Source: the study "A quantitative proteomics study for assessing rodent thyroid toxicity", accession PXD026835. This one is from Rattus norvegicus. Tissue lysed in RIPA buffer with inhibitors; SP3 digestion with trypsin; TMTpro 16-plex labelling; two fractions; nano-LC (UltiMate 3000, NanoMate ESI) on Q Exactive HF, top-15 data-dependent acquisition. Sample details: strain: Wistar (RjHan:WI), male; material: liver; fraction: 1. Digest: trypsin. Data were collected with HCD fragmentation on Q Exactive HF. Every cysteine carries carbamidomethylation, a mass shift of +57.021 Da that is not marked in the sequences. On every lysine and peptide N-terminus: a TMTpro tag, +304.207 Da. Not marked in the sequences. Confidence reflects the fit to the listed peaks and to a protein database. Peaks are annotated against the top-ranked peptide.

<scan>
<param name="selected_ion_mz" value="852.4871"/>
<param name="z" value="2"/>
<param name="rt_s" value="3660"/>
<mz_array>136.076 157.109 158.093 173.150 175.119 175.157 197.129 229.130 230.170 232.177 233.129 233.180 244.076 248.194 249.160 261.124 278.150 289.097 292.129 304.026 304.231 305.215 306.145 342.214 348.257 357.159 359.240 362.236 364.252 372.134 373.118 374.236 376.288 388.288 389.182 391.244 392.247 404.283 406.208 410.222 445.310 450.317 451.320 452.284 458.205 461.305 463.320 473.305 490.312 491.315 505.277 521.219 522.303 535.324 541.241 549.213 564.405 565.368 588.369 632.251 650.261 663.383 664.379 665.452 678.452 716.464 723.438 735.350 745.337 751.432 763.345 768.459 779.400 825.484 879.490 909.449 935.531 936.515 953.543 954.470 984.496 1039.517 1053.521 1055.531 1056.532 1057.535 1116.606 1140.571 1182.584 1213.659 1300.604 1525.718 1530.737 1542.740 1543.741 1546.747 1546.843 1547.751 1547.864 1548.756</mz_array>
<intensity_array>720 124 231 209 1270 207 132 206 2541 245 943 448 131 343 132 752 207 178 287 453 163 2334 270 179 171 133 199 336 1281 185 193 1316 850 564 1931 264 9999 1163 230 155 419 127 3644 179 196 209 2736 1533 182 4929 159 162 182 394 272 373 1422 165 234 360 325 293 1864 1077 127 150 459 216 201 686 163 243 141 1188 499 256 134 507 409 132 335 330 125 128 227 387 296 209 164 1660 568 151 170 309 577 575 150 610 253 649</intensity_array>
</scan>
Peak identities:
451.320	y1
564.405	y2
665.452	y3
825.484	y4
953.543	y5
1116.606	y6
1213.659	y7
392.247	b1
491.315	b2
588.369	b3
751.432	b4
879.490	b5
1039.517	b6
1140.571	b7
935.531	y5-H2O
936.515	y5-NH3
473.305	b2-H2O
364.252	a1
463.320	a2
723.438	a4
197.129	int. VP
233.129	int. PY-CO
261.124	int. PY
289.097	int. QC
292.129	int. YQ
389.182	int. PYQ
549.213	int. PYQC
650.261	int. PYQCT
763.345	int. PYQCTL
136.076	imm. Y
305.215	cleaved tag
ID: SVPYQCTLK [0.99]
PTMs: only the fixed ones
Chemical formula: C64[13C]14H128N14[15N]4O21S
Monoisotopic mass: 1702.9573 Da
Explained intensity: 62%
Bond coverage: 8 of 8
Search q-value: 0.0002
Source protein: Sarcosine dehydrogenase, mitochondrial (Sardh, Q64380)
Location: 39-47
Measured neutral mass: 1702.960 Da
Order not fixed by the main ion series: none